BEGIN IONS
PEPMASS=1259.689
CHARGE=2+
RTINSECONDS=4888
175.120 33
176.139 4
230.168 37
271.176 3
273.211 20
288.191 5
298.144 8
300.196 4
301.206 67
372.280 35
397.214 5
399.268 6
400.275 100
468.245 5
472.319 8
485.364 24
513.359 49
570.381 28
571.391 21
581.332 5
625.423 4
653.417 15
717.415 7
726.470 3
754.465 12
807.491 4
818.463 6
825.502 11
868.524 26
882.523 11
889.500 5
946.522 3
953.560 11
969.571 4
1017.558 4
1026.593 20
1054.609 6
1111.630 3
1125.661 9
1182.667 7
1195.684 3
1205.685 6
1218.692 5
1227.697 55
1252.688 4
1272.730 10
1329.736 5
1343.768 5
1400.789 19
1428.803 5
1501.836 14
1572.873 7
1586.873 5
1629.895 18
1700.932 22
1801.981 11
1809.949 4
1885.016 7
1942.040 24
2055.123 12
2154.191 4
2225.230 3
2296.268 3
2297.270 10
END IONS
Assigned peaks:
y1 175.120
y4 472.319
y5 571.391
y8 868.524
y9 969.571
y10 1026.593
y11 1125.661
y12 1272.730
y13 1343.768
y14 1400.789
y15 1501.836
y16 1572.873
y17 1629.895
y18 1700.932
y19 1801.981
b1 301.206
b2 400.275
b3 513.359
b4 570.381
b5 717.415
b6 818.463
b7 889.500
b8 946.522
b9 1017.558
y2-NH3 271.176
y20-CH4SO 1885.016
y21-CH4SO 1942.040
y22-CH4SO 2055.123
y23-CH4SO 2154.191
b5-CH4SO 653.417
b6-CH4SO 754.465
b7-CH4SO 825.502
b8-CH4SO 882.523
b9-CH4SO 953.560
b10-CH4SO 1054.609
b11-CH4SO 1111.630
b12-CH4SO 1182.667
b13-CH4SO 1329.736
b14-CH4SO 1428.803
b16-CH4SO 1586.873
a1 273.211
a2 372.280
a3 485.364
parent-CH4SO^2+ 1227.697
int(PAEVA) 468.245
int(PAEVAL) 581.332
tag ion 230.168
ID: [TMT6plex]-AVIGM[Oxidation]TAGATGAFVGTPAEVALIR
How sure: 99%
Mods: a TMT 6/10/11-plex tag on the N-terminus and oxidation on M5
Cleavages seen: 19 of 23
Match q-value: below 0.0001
Protein: Mitochondrial 2-oxoglutarate/malate carrier protein (SLC25A11, A0A9L0RFG6)
Location: 181-204
Protein's organism: Equus caballus
Measured neutral mass: 2517.363 Da

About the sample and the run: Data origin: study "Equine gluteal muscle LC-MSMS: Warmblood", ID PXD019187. This sample is of Equus caballus origin. Sample details: strain: Warmblood; material: gluteus medius muscle; mixed groups: myofibrillar myopathy and control horses in one TMT10 set; extract: RIPA buffer protein extract, tryptic peptides. Proteolytic enzyme: trypsin. MS used: Q Exactive HF.